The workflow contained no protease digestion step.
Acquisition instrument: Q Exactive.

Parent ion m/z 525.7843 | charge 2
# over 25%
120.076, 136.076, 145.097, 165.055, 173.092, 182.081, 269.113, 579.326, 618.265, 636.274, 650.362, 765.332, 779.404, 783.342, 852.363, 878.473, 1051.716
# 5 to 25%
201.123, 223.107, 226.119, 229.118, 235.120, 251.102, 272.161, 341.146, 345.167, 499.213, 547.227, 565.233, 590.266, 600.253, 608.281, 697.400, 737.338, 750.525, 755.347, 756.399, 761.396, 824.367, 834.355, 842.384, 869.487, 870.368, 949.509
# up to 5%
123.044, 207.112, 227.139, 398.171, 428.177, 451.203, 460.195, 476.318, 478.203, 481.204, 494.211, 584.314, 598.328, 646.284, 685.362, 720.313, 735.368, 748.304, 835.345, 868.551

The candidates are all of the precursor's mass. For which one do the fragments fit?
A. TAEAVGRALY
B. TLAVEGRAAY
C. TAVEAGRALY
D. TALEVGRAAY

Option: C; peptide: TAVEAGRALY. Matched ions (b and y): 8 for A, 3 for B, 11 for C and 5 for D.

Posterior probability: 0.99
Explained peaks: 182.081 (y1), 579.326 (y5), 650.362 (y6), 779.404 (y7), 878.473 (y8), 949.509 (y9), 173.092 (b2), 272.161 (b3), 685.362 (b7), 756.399 (b8), 869.487 (b9), 761.396 (y7-H2O), 145.097 (a2), 201.123 (internal-VE-CO), 229.118 (internal-VE), 136.076 (Y immonium)
Another precursor seems to contribute: HPQDSAFSY [z=2] - 235.120 (b2), 269.113 (y2), 478.203 (b4), 565.233 (b5), 636.274 (b6), 783.342 (b7), 870.368 (b8)